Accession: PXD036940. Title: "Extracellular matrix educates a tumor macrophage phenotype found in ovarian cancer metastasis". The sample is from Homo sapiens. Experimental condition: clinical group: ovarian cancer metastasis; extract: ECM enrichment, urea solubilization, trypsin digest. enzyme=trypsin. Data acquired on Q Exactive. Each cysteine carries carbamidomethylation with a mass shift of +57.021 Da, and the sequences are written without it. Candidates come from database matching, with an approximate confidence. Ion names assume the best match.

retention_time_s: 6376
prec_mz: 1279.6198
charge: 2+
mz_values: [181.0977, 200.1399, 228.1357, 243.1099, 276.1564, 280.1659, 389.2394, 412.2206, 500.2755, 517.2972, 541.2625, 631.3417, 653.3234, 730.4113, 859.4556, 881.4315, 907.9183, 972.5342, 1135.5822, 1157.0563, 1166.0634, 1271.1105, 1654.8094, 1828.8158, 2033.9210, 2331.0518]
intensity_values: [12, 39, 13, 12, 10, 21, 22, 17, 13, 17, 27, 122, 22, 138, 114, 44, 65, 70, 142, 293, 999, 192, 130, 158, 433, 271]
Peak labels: 1166.06: y(19)++, 2033.92: y(16), 1157.06: y(19)-H2O++, 1271.11: parent-NH3++, 1828.82: b(15), 1135.58: y(9), 730.41: y(6), 1654.81: y(13), 631.34: y(5), 859.46: y(7), 972.53: y(8), 200.14: a(2), 389.24: y(3), 412.22: internal PTVN, 517.30: y(4), 228.14: b(2), 500.28: y(4)-NH3, 243.11: internal NQ, 276.16: y(2)
Putative peptide: NIPTVNENLENYYLEVNQLEK and a sodium ion in place of a proton (+21.982 Da), position not fixed by the fragments (high)
From protein: Lumican (LUM, P51884)
Residues: 268-288
Protein's organism: Homo sapiens